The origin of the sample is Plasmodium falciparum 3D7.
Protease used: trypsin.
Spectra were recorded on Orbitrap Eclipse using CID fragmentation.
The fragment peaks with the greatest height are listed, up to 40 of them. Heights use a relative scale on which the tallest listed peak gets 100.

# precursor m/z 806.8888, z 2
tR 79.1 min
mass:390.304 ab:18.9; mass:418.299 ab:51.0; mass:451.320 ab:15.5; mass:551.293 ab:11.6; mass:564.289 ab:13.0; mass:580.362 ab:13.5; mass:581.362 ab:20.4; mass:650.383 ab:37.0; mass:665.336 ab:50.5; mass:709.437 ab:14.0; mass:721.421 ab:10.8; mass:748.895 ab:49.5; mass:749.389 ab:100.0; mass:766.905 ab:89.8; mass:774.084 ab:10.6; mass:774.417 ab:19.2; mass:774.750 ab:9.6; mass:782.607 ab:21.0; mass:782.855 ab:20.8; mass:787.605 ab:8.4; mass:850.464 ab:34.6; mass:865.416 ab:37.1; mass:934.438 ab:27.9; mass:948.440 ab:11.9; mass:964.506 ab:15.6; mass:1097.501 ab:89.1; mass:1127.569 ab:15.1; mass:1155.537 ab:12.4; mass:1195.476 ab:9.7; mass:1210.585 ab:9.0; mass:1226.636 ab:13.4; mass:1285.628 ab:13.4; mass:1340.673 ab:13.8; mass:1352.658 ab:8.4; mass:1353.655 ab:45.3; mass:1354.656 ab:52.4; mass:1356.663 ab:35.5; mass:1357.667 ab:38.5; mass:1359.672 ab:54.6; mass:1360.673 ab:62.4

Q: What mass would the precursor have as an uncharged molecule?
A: Neutral mass: 1611.763 Da; formula: (m/z − 1.00728) × 2.

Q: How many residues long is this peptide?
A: Length: 10 residues.

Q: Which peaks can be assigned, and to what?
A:
- y_4, 551.29
- y_5 +N, 665.34
- y_7 +AE, 865.42
- y_9 +YS[+79.9663], 1195.48
- b_1 +[+304.2071]-I, 418.30
- b_2 +Y, 581.36
- b_5 +S[+79.9663]AE, 948.44
- y_8-98, 934.44
- y_9-98, 1097.50
- b_3-98, 650.38
- b_4-98, 721.42
- b_5-98, 850.46
- b_6-98, 964.51
- b_7-98, 1127.57
- b_8-98, 1226.64
- b_9-98, 1340.67
- a_1, 390.30

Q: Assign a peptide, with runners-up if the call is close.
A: [+304.2071]-IYS[+79.9663]AENYVNR (prob. 99%)